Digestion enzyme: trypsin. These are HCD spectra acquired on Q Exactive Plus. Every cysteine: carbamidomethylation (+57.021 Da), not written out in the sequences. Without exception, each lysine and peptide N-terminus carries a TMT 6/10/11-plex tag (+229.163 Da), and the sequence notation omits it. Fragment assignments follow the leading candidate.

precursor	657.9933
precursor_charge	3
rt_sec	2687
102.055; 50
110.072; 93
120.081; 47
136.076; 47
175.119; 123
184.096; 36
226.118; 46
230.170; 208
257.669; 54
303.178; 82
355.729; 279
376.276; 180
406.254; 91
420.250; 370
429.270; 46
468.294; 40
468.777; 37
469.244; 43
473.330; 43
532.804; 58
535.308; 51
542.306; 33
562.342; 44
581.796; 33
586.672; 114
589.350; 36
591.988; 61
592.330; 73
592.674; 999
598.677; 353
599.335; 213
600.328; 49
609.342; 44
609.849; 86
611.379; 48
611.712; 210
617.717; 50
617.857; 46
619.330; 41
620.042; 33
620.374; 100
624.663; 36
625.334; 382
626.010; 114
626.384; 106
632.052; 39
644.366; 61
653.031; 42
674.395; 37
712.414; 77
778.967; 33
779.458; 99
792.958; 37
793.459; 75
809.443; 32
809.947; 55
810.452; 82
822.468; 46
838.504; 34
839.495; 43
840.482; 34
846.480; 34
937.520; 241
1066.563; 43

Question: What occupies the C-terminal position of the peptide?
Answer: Arginine, R.

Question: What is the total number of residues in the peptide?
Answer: Its length is 14 residues.

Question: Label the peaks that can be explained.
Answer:
| m/z | ion |
|---|---|
| 102.055 | imm. E |
| 175.119 | y1 |
| 230.170 | whole tag |
| 257.669 | b2++ |
| 303.178 | y2 |
| 355.729 | b4-H3PO4++ |
| 420.250 | b5-H3PO4++ |
| 468.777 | b6-H3PO4++ |
| 469.244 | b5++ |
| 532.804 | b7-H3PO4++ |
| 542.306 | y5-H3PO4 |
| 581.796 | b7++ |
| 589.350 | b8-H3PO4++ |
| 617.857 | b9-H3PO4++ |
| 625.334 | prec-H3PO4+++ |
| 674.395 | b10-H3PO4++ |
| 712.414 | y7-H3PO4 |
| 839.495 | b5-H3PO4 |
| 937.520 | y9-H3PO4 |
| 1066.563 | y10-H3PO4 |

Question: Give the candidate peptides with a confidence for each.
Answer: QRLT[Phospho]EPQLGLGS[Phospho]QR
Certainty: very strong
Other possibilities: -